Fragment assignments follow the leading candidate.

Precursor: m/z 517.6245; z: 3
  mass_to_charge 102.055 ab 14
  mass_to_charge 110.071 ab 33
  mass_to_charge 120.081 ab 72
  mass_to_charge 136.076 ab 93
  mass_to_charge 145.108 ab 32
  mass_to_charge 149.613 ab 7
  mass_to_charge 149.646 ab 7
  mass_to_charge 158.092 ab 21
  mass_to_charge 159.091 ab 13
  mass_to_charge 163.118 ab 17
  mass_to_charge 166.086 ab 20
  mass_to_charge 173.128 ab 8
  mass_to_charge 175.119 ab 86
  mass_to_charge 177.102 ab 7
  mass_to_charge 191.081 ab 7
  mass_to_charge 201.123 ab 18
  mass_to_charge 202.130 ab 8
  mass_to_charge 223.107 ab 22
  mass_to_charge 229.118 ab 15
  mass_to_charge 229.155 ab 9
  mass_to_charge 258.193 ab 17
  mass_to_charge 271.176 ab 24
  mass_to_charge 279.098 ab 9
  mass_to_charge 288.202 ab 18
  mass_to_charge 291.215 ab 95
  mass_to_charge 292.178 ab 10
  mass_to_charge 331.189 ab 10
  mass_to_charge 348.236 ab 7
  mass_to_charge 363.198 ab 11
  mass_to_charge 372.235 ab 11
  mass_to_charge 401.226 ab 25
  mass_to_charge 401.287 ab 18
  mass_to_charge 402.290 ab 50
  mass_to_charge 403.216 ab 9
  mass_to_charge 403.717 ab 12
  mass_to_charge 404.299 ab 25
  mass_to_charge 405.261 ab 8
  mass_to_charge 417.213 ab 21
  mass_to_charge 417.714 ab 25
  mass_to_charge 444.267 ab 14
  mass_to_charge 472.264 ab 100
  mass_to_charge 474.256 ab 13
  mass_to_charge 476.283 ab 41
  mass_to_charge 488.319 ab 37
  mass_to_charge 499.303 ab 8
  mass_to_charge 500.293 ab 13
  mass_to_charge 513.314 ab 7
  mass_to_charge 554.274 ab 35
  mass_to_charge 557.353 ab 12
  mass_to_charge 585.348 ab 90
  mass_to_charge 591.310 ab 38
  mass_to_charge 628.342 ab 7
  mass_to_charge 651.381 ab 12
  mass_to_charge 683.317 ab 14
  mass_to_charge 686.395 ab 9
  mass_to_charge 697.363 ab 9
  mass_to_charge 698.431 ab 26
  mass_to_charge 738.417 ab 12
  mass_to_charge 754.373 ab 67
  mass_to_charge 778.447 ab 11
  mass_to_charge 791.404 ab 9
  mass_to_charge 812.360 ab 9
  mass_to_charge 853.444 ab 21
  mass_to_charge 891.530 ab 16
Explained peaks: y1 +R 175.119 | y3 +TS 363.198 | y4 +I 476.283 | y5 +D 591.310 | y6 +Y 754.373 | y7 +V 853.444 | b1 +(+144.10)-G 202.130 | b4 +AAG 401.226 | b5 +A 472.264 | b6 +L 585.348 | b7 +L 698.431 | y1-NH3 158.092 | a5 444.267 | a6 557.353 | int. DI-CO 201.123 | int. DI 229.118 | int. YD 279.098 | Imm-Y 136.076 | tag ion 145.108
Potential peptides: {"(+144.10)-GAAGALLVYDITSR": "very high"}
Mods: an iTRAQ 4-plex tag on the N-terminus
Formula: C66[13C]3H115N18[15N]O21
Calculated monoisotopic mass: 1549.8586 Da
Precursor error: -4.5 ppm
Intensity explained: 47%
Bonds covered: 10 of 13
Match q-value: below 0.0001
Order not fixed by the main ion series: A2-G4, T12-S13

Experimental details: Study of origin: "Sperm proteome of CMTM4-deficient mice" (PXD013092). Sample: Mus musculus. The sample: material: sperm; itraq mix: Cmtm4 knockout and wild type. Digestion enzyme: trypsin. Instrument for these spectra: Q Exactive.